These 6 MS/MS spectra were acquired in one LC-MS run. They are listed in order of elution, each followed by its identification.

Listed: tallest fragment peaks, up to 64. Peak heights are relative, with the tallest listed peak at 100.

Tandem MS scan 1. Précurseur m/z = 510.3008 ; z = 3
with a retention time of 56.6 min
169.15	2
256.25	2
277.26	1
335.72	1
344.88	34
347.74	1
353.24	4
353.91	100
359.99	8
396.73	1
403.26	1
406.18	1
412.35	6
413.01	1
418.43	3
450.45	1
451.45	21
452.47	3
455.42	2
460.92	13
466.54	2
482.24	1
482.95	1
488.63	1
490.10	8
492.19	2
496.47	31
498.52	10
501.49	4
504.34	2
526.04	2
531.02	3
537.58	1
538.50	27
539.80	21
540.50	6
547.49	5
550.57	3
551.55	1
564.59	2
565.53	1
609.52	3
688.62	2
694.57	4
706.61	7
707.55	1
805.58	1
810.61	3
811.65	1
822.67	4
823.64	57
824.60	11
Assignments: 344.88: y4-H2O²⁺; 353.91: y4²⁺; 412.35: b4²⁺; 451.45: y1; 452.47: y1 isotope; 460.92: b5²⁺; 492.19: y6²⁺; 496.47: b6²⁺; 531.02: b7-H2O²⁺; 538.50: y2; 539.80: b7²⁺; 547.49: b2; 609.52: y3; 688.62: y4-H2O; 694.57: b3; 706.61: y4; 707.55: y4 isotope; 823.64: b4; 824.60: b4 isotope
ID: (tmtpro)-IEFEPASK(tmtpro) (99%)

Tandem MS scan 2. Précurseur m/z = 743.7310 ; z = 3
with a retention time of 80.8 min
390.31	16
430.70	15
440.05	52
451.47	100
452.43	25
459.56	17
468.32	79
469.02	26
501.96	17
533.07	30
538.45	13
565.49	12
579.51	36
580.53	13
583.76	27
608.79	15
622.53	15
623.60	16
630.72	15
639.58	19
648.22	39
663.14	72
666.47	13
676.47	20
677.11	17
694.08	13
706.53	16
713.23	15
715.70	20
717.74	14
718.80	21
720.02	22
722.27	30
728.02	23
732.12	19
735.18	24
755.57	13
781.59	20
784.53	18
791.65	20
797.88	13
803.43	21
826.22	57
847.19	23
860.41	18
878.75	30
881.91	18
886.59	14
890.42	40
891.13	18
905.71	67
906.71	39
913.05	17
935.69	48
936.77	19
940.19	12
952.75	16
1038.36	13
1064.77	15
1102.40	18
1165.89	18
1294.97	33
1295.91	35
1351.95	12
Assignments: 440.05: y5²⁺; 451.47: y1; 452.43: y1 isotope; 533.07: y7²⁺; 579.51: y2; 580.53: y2 isotope; 583.76: b7²⁺; 648.22: b8²⁺; 663.14: y9²⁺; 666.47: y3; 676.47: b9²⁺; 720.02: y10²⁺; 781.59: y4; 784.53: y11²⁺; 791.65: b4; 826.22: b12²⁺; 878.75: y5; 890.42: b13²⁺; 905.71: b5; 935.69: y6; 936.77: y6 isotope; 1064.77: y7; 1165.89: b7; 1294.97: b8; 1351.95: b9
ID: (tmtpro)-LLMENPYEGPDSQK(tmtpro) (99%)

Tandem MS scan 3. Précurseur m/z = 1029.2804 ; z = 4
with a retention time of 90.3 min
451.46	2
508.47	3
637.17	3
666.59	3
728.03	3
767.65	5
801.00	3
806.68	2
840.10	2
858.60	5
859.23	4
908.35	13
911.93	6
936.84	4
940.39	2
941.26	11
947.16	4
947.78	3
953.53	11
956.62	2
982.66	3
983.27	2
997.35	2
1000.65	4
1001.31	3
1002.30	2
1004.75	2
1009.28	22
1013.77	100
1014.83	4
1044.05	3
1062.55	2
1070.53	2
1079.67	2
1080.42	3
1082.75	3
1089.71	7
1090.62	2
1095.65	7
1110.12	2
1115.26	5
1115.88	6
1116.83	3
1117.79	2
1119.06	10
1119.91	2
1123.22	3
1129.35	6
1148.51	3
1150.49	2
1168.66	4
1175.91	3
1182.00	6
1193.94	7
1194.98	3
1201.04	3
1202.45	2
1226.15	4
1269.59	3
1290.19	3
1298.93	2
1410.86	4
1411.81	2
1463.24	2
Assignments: 451.46: y1; 508.47: y2; 666.59: y4; 767.65: y5; 806.68: b5; 908.35: b14²⁺; 1115.26: b19²⁺; 1193.94: y9; 1194.98: y9 isotope
ID: (tmtpro)-GISEDSHLESLQDVGQSAAPTFM(ox)ISPETVTGTGK(tmtpro) (90%)

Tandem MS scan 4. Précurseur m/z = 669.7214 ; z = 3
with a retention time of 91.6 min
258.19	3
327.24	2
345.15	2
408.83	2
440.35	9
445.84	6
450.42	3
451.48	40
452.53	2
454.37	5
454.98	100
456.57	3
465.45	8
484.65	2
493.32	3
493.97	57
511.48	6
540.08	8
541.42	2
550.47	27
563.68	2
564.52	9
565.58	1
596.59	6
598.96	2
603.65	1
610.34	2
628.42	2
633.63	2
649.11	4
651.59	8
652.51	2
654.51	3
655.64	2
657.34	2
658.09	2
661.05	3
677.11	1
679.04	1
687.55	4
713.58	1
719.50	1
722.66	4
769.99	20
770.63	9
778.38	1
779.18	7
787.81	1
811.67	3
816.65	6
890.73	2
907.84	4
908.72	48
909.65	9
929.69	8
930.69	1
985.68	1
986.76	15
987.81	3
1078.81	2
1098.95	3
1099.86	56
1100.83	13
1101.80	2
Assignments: 451.48: y1; 452.53: y1 isotope; 454.98: y5²⁺; 456.57: b6-H2O²⁺; 465.45: b6²⁺; 493.97: b7²⁺; 511.48: y6²⁺; 540.08: y7²⁺; 550.47: b8²⁺; 564.52: y2; 565.58: y2 isotope; 596.59: y8²⁺; 651.59: y3; 652.51: y3 isotope; 661.05: y9²⁺; 687.55: b4; 722.66: b11²⁺; 769.99: b12-H2O²⁺; 811.67: y4; 816.65: b5; 890.73: y5-H2O; 908.72: y5; 909.65: y5 isotope; 929.69: b6; 930.69: b6 isotope; 986.76: b7; 987.81: b7 isotope; 1078.81: y7; 1099.86: b8; 1100.83: b8 isotope
ID: (tmtpro)-EGPVEIGLPC(cam)SIK(tmtpro) (99%)

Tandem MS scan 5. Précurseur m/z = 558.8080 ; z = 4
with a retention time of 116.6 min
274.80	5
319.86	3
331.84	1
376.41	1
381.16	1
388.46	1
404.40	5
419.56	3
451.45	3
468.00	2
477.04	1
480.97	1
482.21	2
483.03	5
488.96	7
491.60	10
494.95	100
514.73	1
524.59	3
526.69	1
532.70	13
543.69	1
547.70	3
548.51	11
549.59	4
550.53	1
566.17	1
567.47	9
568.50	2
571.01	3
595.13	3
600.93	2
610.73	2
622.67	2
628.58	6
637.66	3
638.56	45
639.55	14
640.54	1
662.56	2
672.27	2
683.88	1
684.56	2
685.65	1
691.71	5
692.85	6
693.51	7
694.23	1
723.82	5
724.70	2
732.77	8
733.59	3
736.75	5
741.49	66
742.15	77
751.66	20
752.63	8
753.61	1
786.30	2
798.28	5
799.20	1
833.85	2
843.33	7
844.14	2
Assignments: 451.45: y1; 548.51: y2; 742.15: b11²⁺
ID: (tmtpro)-SPPSYSVLYPSSDPK(tmtpro) (90%)

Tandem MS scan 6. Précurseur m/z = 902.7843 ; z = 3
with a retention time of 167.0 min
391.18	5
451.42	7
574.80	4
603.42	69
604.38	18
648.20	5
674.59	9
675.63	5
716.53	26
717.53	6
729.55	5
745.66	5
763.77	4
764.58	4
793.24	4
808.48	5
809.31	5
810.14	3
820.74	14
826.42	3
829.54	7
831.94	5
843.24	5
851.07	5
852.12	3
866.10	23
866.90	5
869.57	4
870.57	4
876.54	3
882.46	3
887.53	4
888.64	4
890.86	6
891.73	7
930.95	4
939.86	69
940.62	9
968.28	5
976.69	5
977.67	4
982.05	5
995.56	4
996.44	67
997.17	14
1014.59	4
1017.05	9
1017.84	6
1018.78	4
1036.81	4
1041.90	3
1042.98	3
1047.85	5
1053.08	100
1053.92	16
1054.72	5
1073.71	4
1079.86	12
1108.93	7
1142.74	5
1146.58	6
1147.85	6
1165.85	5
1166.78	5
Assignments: 391.18: y3; 603.42: y5; 604.38: y5 isotope; 716.53: y6; 717.53: y6 isotope; 820.74: y13²⁺; 829.54: y7; 866.10: b12²⁺; 939.86: b13²⁺; 976.69: y8; 977.67: y8 isotope; 996.44: b14²⁺; 1165.85: b8; 1166.78: b8 isotope
ID: (tmtpro)-LATMEDTVEYC(cam)LFLIPDESR (90%)

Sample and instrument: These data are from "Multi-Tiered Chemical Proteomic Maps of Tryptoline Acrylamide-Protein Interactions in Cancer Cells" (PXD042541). Origin (species): Homo sapiens. Recorded for this sample: strain: Ramos; material: cells. Enzyme used for proteolysis: trypsin. MS/MS fragmentation: CID. The fragment scans are low resolution (about ±0.5 m/z).